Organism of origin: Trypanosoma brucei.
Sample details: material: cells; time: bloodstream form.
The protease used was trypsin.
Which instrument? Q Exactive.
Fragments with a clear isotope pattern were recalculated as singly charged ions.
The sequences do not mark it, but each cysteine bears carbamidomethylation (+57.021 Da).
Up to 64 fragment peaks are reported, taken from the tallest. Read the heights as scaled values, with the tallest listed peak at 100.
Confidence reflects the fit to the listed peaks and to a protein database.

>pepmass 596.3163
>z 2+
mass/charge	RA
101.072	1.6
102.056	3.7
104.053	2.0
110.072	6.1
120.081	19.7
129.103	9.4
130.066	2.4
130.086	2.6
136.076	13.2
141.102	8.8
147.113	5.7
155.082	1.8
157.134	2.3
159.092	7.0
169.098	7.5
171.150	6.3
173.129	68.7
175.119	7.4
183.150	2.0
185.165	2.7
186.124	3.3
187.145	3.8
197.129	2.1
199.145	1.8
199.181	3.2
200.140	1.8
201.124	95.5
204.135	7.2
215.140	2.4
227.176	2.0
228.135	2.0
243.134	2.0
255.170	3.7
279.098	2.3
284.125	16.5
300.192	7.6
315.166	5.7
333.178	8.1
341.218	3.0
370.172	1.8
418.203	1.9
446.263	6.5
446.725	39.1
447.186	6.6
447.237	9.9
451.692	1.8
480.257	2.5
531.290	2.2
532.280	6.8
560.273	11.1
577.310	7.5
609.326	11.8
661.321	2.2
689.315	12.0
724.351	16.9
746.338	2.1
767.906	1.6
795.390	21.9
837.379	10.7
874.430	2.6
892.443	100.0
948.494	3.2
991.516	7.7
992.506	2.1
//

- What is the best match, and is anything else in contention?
  1) SLVPADYLEGK - 0.99

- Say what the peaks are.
  102.056 -> E immonium, 129.103 -> y1-H2O, 130.086 -> y1-NH3, 136.076 -> Y immonium, 141.102 -> internal PA-CO, 147.113 -> y1, 169.098 -> internal PA, 173.129 -> a2, 186.124 -> y2-H2O, 197.129 -> internal VP, 201.124 -> b2, 204.135 -> y2, 215.140 -> internal LE-CO, 243.134 -> internal LE, 279.098 -> internal DY, 284.125 -> internal PAD, 300.192 -> b3, 315.166 -> y3-H2O, 333.178 -> y3, 446.263 -> y4, 446.725 -> y8 2+, 447.186 -> internal PADY, 560.273 -> internal PADYL, 609.326 -> y5, 689.315 -> internal PADYLE, 724.351 -> y6, 795.390 -> y7, 874.430 -> y8-H2O, 892.443 -> y8, 991.516 -> y9

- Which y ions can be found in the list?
  y1, y2, y3, y4, y5, y6, y7, y8 and y9.